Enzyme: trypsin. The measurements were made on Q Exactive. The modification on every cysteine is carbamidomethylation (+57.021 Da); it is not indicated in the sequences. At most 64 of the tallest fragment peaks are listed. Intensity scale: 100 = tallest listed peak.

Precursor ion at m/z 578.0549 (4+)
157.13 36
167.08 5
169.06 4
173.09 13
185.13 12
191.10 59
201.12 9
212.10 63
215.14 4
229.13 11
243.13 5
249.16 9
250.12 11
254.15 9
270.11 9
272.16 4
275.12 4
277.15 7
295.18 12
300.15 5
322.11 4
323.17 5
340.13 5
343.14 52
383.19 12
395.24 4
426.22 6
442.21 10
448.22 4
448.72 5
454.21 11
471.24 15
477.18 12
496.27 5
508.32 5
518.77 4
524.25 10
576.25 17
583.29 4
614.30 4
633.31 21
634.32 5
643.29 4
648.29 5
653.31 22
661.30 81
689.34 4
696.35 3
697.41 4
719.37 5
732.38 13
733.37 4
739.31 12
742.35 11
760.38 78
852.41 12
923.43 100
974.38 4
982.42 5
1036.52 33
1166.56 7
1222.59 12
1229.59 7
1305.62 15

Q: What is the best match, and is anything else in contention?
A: ALSDHHVYLEGTLLKPNMVTA (very strong, 99%)

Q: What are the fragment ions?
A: 923.43 = b8+; 661.30 = b6+; 760.38 = b7+; 212.10 = internal-PN; 191.10 = y2+; 343.14 = internal-PNM; 157.13 = a2+; 1036.52 = b9+; 653.31 = b12-H2O++; 633.31 = a6+; 1305.62 = b12-H2O+; 471.24 = internal-KPNM; 173.09 = y2-H2O+; 732.38 = a7+; 477.18 = internal-SDHH; 1222.59 = b11+; 185.13 = b2+; 742.35 = b7-H2O+; 442.21 = internal-PNMV; 524.25 = b5+; 201.12 = internal-LS; 254.15 = b3-H2O+; 249.16 = internal-YL-CO; 277.15 = internal-YL; 340.13 = internal-SDH; 243.13 = internal-LE; 583.29 = b10++; 275.12 = internal-HH; 272.16 = b3+; 518.77 = b9++; 322.11 = internal-SDH-H2O; 643.29 = b6-H2O+; 215.14 = internal-TL; 614.30 = y6-H2O+